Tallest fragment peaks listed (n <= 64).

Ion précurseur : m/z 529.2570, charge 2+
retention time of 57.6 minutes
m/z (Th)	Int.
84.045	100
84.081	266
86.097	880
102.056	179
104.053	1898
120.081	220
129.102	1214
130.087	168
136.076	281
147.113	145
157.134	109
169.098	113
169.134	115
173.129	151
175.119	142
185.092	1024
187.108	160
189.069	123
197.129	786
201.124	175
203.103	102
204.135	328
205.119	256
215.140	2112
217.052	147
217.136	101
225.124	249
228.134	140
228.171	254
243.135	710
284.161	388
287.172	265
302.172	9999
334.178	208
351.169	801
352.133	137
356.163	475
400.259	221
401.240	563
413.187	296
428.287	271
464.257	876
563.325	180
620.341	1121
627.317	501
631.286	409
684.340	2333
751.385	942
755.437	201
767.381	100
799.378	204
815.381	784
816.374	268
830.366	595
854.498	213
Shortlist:
  ELMGYIM(ox)GK, near certain
PTMs: oxidation on M7; Formula: C46H76N10O14S2; Precursor error: +1.0 ppm; Cleavages seen: 7 of 8; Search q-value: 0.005; Source protein: N-alpha-acetyltransferase 20 (NAA20, P61599); Residues: 52-60; Precursor neutral mass: 1056.499 Da; Order taken from the database: E1-L2
Peak identities:
84.045 immonium E-H2O
84.081 immonium K-NH3
86.097 immonium L/I
102.056 a1+
104.053 immonium M
129.102 y1-H2O+
130.087 y1-NH3+
136.076 immonium Y
147.113 y1+
187.108 y2-NH3+
204.135 y2+
215.140 a2+
225.124 b2-H2O+
243.135 b2+
287.172 y3-CH4SO+
334.178 internal GYI
351.169 y3+
352.133 internal MGY
356.163 b3-H2O+
400.259 y4-CH4SO+
413.187 b4-H2O+
464.257 y4+
620.341 y6-CH4SO+
627.317 y5+
684.340 y6+
751.385 y7-CH4SO+
815.381 y7+

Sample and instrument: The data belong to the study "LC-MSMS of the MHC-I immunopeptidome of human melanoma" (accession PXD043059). Species sampled: Homo sapiens. The sample: extract: MHC class I immunoprecipitated peptides. Note that the peptides were measured with no protease digestion. Measurements were performed with orbitrap as the instrument.